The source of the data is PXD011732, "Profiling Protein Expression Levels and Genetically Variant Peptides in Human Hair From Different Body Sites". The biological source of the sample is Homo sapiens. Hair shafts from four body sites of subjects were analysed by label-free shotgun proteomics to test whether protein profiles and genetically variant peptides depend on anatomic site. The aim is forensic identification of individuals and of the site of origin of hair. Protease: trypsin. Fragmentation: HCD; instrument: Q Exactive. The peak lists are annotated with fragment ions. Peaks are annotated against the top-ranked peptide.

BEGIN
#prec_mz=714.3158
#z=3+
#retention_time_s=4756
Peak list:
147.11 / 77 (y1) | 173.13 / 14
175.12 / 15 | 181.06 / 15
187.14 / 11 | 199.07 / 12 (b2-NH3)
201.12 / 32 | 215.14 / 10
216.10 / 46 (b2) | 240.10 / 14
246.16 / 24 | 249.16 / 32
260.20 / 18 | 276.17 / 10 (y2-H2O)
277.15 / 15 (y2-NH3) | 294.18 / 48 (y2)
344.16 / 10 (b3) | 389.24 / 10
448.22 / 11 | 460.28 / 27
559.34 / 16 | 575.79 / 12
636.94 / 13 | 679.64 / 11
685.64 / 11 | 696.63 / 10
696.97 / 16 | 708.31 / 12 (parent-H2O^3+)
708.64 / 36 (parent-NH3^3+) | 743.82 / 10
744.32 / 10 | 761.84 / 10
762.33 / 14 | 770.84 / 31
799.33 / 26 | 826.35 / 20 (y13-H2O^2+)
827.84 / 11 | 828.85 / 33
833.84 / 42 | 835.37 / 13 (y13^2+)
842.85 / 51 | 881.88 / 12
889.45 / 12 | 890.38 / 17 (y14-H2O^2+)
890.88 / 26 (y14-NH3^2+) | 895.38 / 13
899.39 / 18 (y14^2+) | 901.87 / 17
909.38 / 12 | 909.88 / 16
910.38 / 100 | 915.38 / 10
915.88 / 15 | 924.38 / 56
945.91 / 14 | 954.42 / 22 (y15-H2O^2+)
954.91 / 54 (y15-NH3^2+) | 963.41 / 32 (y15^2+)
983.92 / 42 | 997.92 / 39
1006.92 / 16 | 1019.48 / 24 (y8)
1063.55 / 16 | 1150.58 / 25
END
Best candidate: SQQQEPLLC[Carbamidomethyl]PSYQSYFK and a calcium ion in place of two protons (+37.947 Da), position not fixed by the fragments [about even, 40%]
Neutral mass: 2139.926 Da